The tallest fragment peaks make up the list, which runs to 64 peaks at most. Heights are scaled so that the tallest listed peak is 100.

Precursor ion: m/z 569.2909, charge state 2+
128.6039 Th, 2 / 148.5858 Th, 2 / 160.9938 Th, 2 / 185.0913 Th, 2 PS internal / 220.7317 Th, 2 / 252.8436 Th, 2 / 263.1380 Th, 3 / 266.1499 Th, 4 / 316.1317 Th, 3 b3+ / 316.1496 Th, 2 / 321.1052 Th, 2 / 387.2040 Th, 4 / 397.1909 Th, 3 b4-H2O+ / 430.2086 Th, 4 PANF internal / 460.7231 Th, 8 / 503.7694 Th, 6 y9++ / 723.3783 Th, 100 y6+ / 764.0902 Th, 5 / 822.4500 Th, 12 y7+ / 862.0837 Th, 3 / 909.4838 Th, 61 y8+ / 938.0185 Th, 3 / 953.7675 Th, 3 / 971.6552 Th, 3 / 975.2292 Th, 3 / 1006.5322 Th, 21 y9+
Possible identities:
#1 MPSVPANFFK - very likely
Modified residues: none; Molecular formula: C54H80N12O13S; Calculated mass: 1136.5689 Da; Bonds covered: 4 of 9; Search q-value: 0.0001; Species: Arabidopsis thaliana; Observed mass: 1136.567 Da; Residues the ladder does not order: P5-K10

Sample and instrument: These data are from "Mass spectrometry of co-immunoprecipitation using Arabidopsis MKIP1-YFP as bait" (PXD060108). The analysed material came from Arabidopsis thaliana. Experimental condition: strain: Col-0; extract: anti-YFP co-immunoprecipitate. The digest was prepared with trypsin. Measurements were performed with Q Exactive as the instrument. The peak lists were processed by MaxQuant, which moves fragments of known charge to their 1+ m/z.